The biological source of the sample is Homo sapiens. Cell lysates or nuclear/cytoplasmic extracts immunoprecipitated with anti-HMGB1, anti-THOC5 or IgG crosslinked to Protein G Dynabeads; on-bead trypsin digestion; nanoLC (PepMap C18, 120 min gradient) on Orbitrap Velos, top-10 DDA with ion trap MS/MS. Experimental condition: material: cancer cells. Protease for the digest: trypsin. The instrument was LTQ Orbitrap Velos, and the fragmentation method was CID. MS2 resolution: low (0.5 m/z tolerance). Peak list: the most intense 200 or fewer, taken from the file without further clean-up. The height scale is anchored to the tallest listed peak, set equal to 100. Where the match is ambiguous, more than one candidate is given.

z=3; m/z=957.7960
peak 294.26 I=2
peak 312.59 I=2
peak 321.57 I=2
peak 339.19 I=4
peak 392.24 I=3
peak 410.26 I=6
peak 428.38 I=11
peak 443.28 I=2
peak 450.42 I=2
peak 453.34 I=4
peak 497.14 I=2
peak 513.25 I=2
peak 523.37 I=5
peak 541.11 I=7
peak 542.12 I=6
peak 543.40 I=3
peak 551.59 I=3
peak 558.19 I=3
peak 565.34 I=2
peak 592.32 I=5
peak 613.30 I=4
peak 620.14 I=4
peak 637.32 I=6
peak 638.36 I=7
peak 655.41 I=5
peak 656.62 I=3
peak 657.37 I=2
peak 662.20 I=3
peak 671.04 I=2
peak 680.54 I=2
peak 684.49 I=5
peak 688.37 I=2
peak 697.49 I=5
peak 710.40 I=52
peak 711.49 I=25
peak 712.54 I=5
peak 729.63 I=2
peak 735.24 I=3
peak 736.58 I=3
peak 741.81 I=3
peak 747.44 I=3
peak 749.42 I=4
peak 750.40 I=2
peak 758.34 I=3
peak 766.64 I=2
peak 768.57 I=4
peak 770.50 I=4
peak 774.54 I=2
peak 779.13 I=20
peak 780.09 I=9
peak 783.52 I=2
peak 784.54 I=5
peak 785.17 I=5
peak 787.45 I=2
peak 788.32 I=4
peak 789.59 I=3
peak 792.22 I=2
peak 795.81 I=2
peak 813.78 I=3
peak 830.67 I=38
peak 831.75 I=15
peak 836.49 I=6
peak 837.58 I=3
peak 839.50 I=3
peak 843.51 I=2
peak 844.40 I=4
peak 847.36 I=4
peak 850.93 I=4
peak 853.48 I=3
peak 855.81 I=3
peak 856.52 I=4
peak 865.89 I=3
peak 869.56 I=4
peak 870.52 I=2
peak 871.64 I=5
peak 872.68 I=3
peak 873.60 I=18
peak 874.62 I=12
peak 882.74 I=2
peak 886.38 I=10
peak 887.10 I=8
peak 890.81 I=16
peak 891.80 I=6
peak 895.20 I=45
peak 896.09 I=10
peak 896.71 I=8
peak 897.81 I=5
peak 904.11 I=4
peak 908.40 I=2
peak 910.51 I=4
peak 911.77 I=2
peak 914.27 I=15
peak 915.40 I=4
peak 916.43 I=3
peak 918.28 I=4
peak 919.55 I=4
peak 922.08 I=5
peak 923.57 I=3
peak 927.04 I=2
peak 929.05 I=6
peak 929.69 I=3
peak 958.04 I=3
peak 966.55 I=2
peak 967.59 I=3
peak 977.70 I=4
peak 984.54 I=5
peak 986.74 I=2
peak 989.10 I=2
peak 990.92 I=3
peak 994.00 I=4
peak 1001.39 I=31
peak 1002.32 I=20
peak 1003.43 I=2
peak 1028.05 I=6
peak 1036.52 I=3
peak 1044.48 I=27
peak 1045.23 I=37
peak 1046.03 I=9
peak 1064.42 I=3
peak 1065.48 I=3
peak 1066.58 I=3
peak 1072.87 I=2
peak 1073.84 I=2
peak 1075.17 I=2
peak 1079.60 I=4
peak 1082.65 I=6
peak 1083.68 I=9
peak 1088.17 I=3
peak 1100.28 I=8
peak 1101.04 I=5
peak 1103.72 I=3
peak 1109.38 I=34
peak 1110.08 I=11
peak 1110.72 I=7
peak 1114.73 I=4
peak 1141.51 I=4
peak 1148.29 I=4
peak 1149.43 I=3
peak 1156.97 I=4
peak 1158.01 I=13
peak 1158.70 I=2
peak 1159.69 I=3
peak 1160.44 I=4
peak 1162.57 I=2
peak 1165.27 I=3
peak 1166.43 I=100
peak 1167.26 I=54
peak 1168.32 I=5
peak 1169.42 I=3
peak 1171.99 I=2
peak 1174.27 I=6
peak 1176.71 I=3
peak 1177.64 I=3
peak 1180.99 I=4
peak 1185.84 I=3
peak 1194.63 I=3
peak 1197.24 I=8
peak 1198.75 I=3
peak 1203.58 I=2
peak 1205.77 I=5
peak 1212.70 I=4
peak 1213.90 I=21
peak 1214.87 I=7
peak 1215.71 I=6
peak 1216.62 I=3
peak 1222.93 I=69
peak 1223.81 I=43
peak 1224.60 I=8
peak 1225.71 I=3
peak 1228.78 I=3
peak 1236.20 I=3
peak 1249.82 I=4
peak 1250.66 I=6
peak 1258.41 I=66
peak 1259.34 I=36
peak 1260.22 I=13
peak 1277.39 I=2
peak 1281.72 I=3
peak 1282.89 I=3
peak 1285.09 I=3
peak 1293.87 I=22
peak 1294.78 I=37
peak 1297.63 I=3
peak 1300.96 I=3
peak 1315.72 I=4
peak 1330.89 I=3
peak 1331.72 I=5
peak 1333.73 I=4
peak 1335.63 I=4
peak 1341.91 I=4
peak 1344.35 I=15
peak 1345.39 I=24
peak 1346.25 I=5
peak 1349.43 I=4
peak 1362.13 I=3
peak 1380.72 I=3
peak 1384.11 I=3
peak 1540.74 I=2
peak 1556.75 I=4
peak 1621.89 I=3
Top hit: SPTAALNESLVECPKCNIQYPATEHR (90%)
Source protein: Centrosomal protein of 55 kDa (CEP55, Q53EZ4) | Protein positions: 428-453 | Observed mass: 2870.366 Da
Assigned peaks:
- 613.30: y5
- 710.40: y6
- 873.60: y7
- 1331.72: y11
- 1556.75: y13
- 779.13: y13(2+)
- 830.67: y14(2+)
- 895.20: y15(2+)
- 1044.48: y18(2+)
- 1109.38: y19(2+)
- 1166.43: y20(2+)
- 1222.93: y21(2+)
- 1258.41: y22(2+)
- 1293.87: y23(2+)
- 1344.35: y24(2+)
- 896.71: y24(3+)
- 428.38: b5
- 655.41: b7
- 1083.68: b11
- 1212.70: b12
- 1315.72: b13
- 1540.74: b15
- 1213.90: y21-H2O(2+)
- 886.38: y15-H2O(2+) or y15-NH3(2+)
- 890.81: y24-H2O(3+) or y24-NH3(3+)
- 1001.39: y8 or y17(2+)
- 711.49: y6 M+1
- 874.62: y7 M+1